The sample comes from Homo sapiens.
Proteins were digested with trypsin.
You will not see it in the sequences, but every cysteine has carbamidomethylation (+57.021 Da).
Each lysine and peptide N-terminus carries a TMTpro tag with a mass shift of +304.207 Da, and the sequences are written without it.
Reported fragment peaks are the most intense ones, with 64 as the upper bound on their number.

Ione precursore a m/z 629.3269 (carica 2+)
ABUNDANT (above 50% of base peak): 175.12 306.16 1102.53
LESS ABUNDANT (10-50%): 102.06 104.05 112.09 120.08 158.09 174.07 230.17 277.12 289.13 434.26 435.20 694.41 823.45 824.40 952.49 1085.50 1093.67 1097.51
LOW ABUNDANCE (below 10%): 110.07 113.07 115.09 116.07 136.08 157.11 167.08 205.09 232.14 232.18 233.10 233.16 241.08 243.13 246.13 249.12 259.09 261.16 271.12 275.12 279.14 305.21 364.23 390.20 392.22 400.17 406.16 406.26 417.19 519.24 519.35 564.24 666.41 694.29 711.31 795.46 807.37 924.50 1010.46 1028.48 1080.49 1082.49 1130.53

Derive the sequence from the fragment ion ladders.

Neutral mass 1256.639 Da (precursor m/z 629.3269, 2+).

y ladder, read from the C-terminal end, beginning with water plus a proton (19.018):
y1 175.12: +156.10 = R
y2 306.16: +131.04 = M
y3 435.20: +129.04 = E
y4 564.24: +129.04 = E
y5 711.31: +147.07 = F
y6 824.40: +113.09 = L/I
The last y ion falls 433.25 short of MH+, which corresponds to E with the terminal +304.21

Beginning at a proton (1.007), read the b ions from the N-terminus:
b1 434.26: +433.25 = E with the terminal +304.21
b3 694.41: +260.15 = possibly F + L/I (order not shown)
b4 823.45: +129.04 = E
b5 952.49: +129.04 = E
The last b ion falls 287.15 short of MH+ minus water, which corresponds to possibly M + R, or T + W (order not shown)

It matches ELFEEMR, which is 1256.640 Da by calculation. Telling L from I takes more than these masses.

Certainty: 0.99
Fragment matches: y2 306.16; y1 175.12; y1-NH3 158.09; b1 434.26; y6 824.40; y3 435.20; imm. F 120.08; y2-NH3 289.13; b4 823.45; b3 694.41; imm. E 102.06; imm. M 104.05; b5 952.49; imm. R-NH3 112.09; int. FE 277.12; int. FEE 406.16; int. LF 261.16; int. LF-CO 233.16; int. EE 259.09; y5 711.31; a1 406.26; int. LFE 390.20; y4 564.24; int. LFEE 519.24; intact tag 305.21; a4 795.46; a3 666.41; y1-H2O 157.11; y5-NH3 694.29; a2 519.35; a5 924.50; int. FE-CO 249.12; y3-H2O 417.19; y6-NH3 807.37; int. EE-H2O 241.08